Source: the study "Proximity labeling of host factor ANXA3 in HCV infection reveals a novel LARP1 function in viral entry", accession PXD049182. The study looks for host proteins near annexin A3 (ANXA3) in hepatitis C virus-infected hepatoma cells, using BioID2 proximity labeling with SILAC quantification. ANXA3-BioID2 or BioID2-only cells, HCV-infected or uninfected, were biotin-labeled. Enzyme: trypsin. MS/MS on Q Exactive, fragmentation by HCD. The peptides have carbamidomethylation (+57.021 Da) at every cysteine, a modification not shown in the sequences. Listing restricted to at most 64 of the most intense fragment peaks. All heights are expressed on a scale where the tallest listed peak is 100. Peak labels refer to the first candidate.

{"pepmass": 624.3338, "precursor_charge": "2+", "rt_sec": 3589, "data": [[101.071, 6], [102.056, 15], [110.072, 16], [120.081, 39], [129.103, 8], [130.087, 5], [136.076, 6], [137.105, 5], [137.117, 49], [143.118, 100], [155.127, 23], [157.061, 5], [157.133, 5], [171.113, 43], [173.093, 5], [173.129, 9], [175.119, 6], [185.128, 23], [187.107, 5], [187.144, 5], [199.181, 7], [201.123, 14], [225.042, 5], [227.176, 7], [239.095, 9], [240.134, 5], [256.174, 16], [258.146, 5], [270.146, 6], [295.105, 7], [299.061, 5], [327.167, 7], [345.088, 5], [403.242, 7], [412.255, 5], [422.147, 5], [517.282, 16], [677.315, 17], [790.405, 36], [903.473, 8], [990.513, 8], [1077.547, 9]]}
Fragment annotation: 120.081 imm. F, 137.117 y1-H2O, 143.118 a2, 155.127 y1, 171.113 b2, 173.129 int(LS-CO), 199.181 int(LL-CO), 201.123 int(LS), 227.176 int(LL), 240.134 b3-H2O, 256.174 y2, 258.146 b3, 327.167 b4-H2O, 403.242 y3, 422.147 int(CNF), 517.282 y4, 677.315 y5, 790.405 y6, 903.473 y7, 990.513 y8, 1077.547 y9
Plausible peptides: {"GLSSLLCNFTK[Label:13C(6)15N(2)]": "99%"}
Mods: a heavy SILAC label on K11; Chemical formula: C48[13C]6H90N12[15N]2O17S; Error: +4.8 ppm; Matched intensity: 73%; Cleavages seen: 9 of 10; Neutral mass: 1246.653 Da; Order taken from the database: G1-L2